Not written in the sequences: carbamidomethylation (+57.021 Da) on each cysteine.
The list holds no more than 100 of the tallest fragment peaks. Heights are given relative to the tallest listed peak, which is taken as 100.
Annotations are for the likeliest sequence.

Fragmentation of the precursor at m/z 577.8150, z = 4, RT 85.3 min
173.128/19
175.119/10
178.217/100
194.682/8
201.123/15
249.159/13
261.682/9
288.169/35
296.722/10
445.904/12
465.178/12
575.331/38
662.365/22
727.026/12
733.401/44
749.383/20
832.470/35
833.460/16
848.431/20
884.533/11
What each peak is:
| m/z | ion |
|---|---|
| 175.119 | y1 +R |
| 575.331 | y5 |
| 288.169 | y5²⁺ |
| 662.365 | y6 +S |
| 733.401 | y7 +A |
| 832.470 | y8 +V |
| 749.383 | b6 |
Candidates, best first:
1. HIHFDVVK[GG]CILVASPGFVR, high, 90%
PTMs: a diglycine remnant of ubiquitin on K8; Calculated mass: 2307.2310 Da; Precursor mass error: -0.1 ppm; Intensity explained: 44%; Cleavages seen: 6 of 18; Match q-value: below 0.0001; From protein: Protein pelota homolog (PELO, Q9BRX2); Residues: 196-214

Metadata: This one is from Homo sapiens. Experimental condition: strain: HEK293T; material: cells; genotype: mysterin RING finger mutant (H4014N) overexpression; extract: K-ε-GG ubiquitin remnant peptide enrichment. The protein sample was treated with trypsin for digestion. Tandem mass spectra were obtained on Orbitrap Fusion Lumos by means of HCD fragmentation.